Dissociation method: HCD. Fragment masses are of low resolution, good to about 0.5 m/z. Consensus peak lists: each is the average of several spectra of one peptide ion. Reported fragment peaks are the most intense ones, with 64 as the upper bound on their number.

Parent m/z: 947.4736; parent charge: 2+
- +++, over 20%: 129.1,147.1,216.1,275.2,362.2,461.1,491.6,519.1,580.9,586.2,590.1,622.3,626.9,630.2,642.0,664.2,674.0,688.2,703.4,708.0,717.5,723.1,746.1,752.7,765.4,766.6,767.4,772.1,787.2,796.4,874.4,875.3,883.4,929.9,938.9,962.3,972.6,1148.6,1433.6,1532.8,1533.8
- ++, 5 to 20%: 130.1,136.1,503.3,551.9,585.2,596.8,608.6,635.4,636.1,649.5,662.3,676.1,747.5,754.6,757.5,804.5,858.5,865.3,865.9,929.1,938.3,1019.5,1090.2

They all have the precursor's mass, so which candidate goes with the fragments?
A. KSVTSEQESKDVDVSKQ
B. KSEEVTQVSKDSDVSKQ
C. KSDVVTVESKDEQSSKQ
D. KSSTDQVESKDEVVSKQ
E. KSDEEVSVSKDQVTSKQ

D

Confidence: 99%
Fragment matches:
147.1	y1
362.2	y3
461.1	y4
804.5	y7
1019.5	y9
1148.6	y10
688.2	y12++
796.4	y14++
883.4	y16++
216.1	b2
519.1	b5
962.3	b9
1433.6	b13
717.5	b13++
1532.8	b14
630.2	b6-NH3
275.2	y2 or a3
746.1	y13++ or b7
874.4	b16++ or y16-H2O++
938.3	precursor-H2O++
1533.8	b14 13C